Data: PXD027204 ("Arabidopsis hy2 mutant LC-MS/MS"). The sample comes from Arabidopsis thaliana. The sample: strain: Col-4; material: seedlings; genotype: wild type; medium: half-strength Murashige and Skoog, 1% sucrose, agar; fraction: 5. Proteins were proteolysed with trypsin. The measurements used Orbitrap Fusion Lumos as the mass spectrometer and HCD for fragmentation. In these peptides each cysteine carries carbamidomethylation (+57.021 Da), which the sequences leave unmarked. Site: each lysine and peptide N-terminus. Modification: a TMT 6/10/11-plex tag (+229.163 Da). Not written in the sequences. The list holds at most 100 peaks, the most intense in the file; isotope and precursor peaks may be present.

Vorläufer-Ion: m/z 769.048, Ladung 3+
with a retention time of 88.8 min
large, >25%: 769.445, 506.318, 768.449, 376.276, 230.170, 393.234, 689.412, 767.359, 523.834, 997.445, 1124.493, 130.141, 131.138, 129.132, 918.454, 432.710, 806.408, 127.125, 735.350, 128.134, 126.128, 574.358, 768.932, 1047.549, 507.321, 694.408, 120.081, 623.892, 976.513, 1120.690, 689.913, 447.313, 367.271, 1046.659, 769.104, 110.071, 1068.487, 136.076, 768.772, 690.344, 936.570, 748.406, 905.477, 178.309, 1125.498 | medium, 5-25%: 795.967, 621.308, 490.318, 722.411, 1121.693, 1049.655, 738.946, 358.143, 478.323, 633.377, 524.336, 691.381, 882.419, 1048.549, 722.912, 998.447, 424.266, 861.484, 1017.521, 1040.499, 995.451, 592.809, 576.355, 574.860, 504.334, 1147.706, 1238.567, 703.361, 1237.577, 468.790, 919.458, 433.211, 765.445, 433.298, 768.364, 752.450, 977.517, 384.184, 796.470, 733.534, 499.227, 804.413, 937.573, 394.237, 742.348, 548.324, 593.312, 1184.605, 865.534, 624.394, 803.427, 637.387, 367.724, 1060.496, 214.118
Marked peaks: 120.081 is Imm-F, 126.128 is reporter ion, 127.125 is reporter ion, 128.134 is reporter ion, 129.132 is reporter ion, 130.141 is reporter ion, 131.138 is reporter ion, 136.076 is Imm-Y, 230.170 is tag ion, 358.143 is internal PME, 376.276 is y1+, 447.313 is y2+, 576.355 is y3+, 691.381 is y4+, 703.361 is b4-CH4SO+, 767.359 is b4+, 768.364 is b4+ isotope, 806.408 is y5+, 882.419 is y13-H2O++, 905.477 is y6+, 995.451 is b6+, 1060.496 is b7-CH4SO+, 1124.493 is b7+, 1125.498 is b7+ isotope, 1237.577 is b8+
Interpretation: FM[Oxidation]QDPMEIYVDDEAK [0.40]
Observed mass: 2304.122 Da